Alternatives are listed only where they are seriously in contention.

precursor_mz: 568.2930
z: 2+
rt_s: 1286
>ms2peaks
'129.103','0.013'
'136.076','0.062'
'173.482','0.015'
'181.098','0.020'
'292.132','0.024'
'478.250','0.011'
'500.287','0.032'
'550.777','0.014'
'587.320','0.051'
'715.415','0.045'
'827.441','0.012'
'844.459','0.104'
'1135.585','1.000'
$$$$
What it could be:
1. YQEKSPREV: secure, 99%
Modified residues: none; Theoretical neutral mass: 1134.5669 Da; Precursor mass error: +4.0 ppm; Share of listed intensity explained: 96%; Bonds covered: 4 of 8; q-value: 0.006; Protein: Spectrin alpha chain, non-erythrocytic 1 (SPTAN1, Q13813); Location: 978-986; Species: Homo sapiens
Peak assignments: y4 = 500.29, y5 = 587.32, y6 = 715.42, y7 = 844.46, b2 = 292.13, y7-NH3 = 827.44, y8-NH3^2 = 478.25, prec = 1135.59, imm Y = 136.08

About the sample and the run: Source species: Homo sapiens. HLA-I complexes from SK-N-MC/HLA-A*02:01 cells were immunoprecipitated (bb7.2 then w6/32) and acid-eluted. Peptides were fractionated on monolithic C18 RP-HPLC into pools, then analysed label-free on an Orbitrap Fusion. Recorded for this sample: run type: fraction series; strain: SK-N-MC expressing HLA-A*02:01; material: cells; health: Ewing sarcoma; treatment: untreated; extract: HLA class I peptides (bb7.2 immunoprecipitation); fraction: 8. Was there a digestion step? No, the peptides were measured without protease treatment. Tandem mass spectra were obtained on Orbitrap Fusion.